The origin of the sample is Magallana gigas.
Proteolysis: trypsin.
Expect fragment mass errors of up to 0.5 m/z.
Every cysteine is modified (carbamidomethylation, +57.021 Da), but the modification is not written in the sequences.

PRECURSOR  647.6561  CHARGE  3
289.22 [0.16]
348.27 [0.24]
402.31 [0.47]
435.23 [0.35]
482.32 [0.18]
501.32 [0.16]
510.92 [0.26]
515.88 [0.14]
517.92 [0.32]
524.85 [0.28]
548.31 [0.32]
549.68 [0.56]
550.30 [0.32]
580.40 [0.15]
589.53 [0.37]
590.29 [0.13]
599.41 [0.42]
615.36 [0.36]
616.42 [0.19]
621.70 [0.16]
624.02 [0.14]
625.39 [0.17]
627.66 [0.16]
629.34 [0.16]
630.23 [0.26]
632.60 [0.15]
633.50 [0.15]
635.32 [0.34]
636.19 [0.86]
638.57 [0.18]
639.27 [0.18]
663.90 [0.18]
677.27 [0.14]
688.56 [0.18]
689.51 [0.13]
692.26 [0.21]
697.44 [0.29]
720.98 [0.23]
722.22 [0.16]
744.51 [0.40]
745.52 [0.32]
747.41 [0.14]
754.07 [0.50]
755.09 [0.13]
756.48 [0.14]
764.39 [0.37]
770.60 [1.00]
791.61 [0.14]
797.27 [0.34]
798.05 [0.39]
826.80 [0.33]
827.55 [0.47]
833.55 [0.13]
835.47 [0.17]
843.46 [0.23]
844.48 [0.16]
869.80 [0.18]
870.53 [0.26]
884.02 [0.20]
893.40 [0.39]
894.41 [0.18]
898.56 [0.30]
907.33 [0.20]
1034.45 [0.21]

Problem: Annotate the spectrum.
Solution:
* 348.27 = y3
* 435.23 = y4
* 548.31 = y5
* 677.27 = y6
* 764.39 = y7
* 893.40 = y8
* 625.39 = y11++
* 692.26 = b6
* 524.85 = b9++
* 589.53 = b10++
* 697.44 = b12++
* 754.07 = b13++
* 797.27 = b14++
* 515.88 = b9-H2O++
* 580.40 = b10-H2O++
* 624.02 = b11-H2O++
* 688.56 = b12-H2O++
* 289.22 = a3
* 894.41 = y8 M+1

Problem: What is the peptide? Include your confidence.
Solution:
- SKTDFIQEVESEISSNK (0.99)